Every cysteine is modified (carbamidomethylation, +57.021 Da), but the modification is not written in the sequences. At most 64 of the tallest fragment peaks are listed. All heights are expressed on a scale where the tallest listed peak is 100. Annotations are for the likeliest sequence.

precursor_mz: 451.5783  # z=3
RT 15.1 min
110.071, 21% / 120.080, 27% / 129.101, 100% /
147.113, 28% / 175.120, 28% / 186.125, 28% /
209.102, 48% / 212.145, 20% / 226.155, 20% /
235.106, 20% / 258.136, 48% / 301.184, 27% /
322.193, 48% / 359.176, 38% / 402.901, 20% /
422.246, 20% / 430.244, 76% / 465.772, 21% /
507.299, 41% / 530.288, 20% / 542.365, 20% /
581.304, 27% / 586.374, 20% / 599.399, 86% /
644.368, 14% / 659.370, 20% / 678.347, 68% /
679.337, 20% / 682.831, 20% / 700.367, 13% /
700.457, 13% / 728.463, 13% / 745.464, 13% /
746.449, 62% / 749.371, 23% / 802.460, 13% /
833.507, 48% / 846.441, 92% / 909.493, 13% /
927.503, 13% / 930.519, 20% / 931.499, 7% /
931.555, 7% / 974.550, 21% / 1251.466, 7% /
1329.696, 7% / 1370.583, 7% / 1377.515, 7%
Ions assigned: [(110.071, "Imm-H"), (120.080, "Imm-F"), (129.101, "y1-H2O+"), (147.113, "y1+"), (209.102, "b2+"), (301.184, "y3-H2O+"), (322.193, "b3+"), (507.299, "b5+"), (581.304, "y5+"), (678.347, "y6+"), (749.371, "y7+"), (846.441, "y8+")]
Ranking:
#1 AHIGKPAPDFTAK, high, 90%
Modifications: none; Molecular formula: C62H97N17O17; Theoretical neutral mass: 1351.7248 Da; Error: -8.7 ppm; Matched intensity: 39%; Bonds covered: 7 of 12; Measured neutral mass: 1351.713 Da; Stretches of unproven order: A1-H2, G4-K5, D9-A12

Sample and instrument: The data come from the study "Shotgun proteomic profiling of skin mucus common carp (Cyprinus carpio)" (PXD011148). The sample derives from Cyprinus carpio. Recorded for this sample: material: skin mucus; treatment: Ichthyophthirius multifiliis exposure by cohabitation; time: 9 days post-exposure; group: exposed 9 days. The protease used was trypsin. Mass spectrometer: TripleTOF 5600.